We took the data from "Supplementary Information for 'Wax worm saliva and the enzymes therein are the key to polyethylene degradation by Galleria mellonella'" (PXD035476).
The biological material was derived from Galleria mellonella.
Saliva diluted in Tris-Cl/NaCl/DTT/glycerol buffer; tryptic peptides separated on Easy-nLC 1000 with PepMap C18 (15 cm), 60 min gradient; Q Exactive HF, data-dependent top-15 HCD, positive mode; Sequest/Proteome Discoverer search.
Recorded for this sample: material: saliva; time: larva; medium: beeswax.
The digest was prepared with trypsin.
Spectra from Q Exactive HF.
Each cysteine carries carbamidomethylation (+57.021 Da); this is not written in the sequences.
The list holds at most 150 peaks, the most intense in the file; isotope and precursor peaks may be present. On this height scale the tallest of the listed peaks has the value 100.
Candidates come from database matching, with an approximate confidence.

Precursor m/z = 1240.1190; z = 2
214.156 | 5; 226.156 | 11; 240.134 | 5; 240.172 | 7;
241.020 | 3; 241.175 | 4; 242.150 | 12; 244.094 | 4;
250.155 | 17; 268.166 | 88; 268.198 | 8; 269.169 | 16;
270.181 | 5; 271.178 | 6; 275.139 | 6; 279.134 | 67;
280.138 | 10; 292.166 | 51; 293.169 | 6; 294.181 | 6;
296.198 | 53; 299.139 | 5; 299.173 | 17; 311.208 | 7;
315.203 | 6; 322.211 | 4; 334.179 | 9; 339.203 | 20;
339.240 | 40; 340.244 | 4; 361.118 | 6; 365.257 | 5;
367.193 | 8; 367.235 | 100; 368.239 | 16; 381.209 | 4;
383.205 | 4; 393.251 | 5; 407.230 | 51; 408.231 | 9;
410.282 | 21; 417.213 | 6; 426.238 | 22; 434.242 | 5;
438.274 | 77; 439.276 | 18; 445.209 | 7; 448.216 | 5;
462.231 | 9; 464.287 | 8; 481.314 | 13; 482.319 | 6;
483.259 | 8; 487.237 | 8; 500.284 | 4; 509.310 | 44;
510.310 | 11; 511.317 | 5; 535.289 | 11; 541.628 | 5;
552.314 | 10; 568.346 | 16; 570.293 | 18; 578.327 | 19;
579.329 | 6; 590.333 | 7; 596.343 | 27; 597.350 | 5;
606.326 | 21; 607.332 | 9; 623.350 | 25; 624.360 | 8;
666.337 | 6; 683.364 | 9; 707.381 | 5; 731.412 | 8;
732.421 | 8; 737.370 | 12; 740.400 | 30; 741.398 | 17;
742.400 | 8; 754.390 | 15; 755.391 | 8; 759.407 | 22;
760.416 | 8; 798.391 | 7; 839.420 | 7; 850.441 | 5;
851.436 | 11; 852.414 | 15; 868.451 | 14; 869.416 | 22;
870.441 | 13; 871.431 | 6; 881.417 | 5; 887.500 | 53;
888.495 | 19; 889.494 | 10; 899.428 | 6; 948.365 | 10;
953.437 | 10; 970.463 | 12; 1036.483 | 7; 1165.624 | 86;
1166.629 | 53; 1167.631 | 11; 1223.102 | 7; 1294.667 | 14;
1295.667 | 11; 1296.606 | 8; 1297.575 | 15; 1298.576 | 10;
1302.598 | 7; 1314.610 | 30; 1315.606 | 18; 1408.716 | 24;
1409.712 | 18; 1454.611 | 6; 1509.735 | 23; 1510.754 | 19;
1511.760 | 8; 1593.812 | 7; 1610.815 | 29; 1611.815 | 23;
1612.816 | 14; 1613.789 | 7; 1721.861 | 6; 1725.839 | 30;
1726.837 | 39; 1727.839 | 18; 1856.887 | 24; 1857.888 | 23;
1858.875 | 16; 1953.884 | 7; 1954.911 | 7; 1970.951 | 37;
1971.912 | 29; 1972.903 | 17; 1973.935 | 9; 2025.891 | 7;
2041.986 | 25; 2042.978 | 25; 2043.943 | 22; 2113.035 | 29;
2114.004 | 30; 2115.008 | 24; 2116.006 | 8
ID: APVVAANMDTTNEPSLQGLYKPY 0.99
Modified residues: none; Monoisotopic mass: 2478.2101 Da; Share of listed intensity explained: 72%; Order taken from the database: A1-V3, P14-L16, P22-Y23
Identified fragments: 214.156 internal-LQ-CO | 226.156 internal-KP | 240.172 a3 | 242.150 internal-LQ | 244.094 internal-NE | 250.155 b3-H2O | 268.166 b3 | 269.169 b3 M+1 | 270.181 internal-VVA | 279.134 y2 | 280.138 y2 M+1 | 292.166 internal-YK | 293.169 internal-YK M+1 | 296.198 internal-PVV | 299.173 internal-LQG | 334.179 internal-GLY | 339.240 a4 | 340.244 a4 M+1 | 361.118 internal-NMD | 367.235 b4 | 368.239 b4 M+1 | 407.230 y3 | 408.231 y3 M+1 | 426.238 internal-PSLQ | 438.274 b5 | 439.276 b5 M+1 | 481.314 a6 | 482.319 a6 M+1 | 483.259 internal-PSLQG | 509.310 b6 | 510.310 b6 M+1 | 511.317 b6 M+2 | 552.314 internal-PVVAAN | 570.293 y4 | 596.343 internal-PSLQGL | 597.350 internal-PSLQGL M+1 | 606.326 b7-NH3 | 607.332 b7-NH3 M+1 | 623.350 b7 | 666.337 y5-NH3 | 683.364 y5 | 737.370 b8-NH3 | 740.400 y6 | 741.398 y6 M+1 | 742.400 y6 M+2 | 754.390 b8 | 755.391 b8 M+1 | 851.436 y7-NH3 | 868.451 y7 | 869.416 b9 | 953.437 b10-NH3 | 970.463 b10 | 1165.624 y10 | 1166.629 y10 M+1 | 1167.631 y10 M+2 | 1294.667 y11 | 1295.667 y11 M+1 | 1296.606 b13-H2O | 1297.575 b13-NH3 | 1298.576 b13-NH3 M+1 | 1314.610 b13 | 1315.606 b13 M+1 | 1408.716 y12 | 1409.712 y12 M+1 | 1509.735 y13 | 1593.812 y14-NH3 | 1610.815 y14 | 1611.815 y14 M+1 | 1612.816 y14 M+2 | 1725.839 y15 | 1726.837 y15 M+1 | 1727.839 y15 M+2 | 1856.887 y16 | 1857.888 y16 M+1 | 1953.884 y17-NH3 | 1970.951 y17 | 2041.986 y18 | 2042.978 y18 M+1 | 2113.035 y19